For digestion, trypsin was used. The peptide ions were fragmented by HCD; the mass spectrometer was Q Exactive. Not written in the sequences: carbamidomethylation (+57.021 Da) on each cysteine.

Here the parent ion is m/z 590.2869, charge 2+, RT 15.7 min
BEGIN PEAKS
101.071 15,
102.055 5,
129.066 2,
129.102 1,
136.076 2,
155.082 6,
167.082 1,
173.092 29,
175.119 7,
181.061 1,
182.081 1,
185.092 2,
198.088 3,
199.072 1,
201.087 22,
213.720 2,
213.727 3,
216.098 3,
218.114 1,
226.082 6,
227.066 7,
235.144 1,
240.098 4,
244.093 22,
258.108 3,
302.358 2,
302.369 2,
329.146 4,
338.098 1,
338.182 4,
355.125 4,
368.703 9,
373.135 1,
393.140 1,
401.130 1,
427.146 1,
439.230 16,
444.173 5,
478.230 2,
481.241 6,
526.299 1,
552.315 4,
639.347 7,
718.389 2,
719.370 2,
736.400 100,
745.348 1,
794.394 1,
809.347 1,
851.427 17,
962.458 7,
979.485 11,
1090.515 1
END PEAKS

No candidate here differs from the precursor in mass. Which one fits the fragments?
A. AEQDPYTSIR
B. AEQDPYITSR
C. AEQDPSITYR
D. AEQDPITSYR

C

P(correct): 99%
Marked peaks: y6 (736.400), a2 (173.092), int. QD (244.093), b2 (201.087), y7 (851.427), y3 (439.230), imm(Q) (101.071), y8 (979.485), y6(2+) (368.703), y5 (639.347), y1 (175.119), y8-NH3 (962.458), y8-H2O(2+) (481.241), imm(E) (102.055), b4 (444.173), int. EQ-H2O (240.098), y4 (552.315), b3 (329.146), int. EQD-H2O (355.125), y2 (338.182), int. QD-CO (216.098), int. EQ (258.108), imm(Y) (136.076), y6-H2O (718.389), y6-NH3 (719.370), int. PS (185.092), int. EQD (373.135), y9-H2O (1090.515), b4-NH3 (427.146), int. PS-H2O (167.082)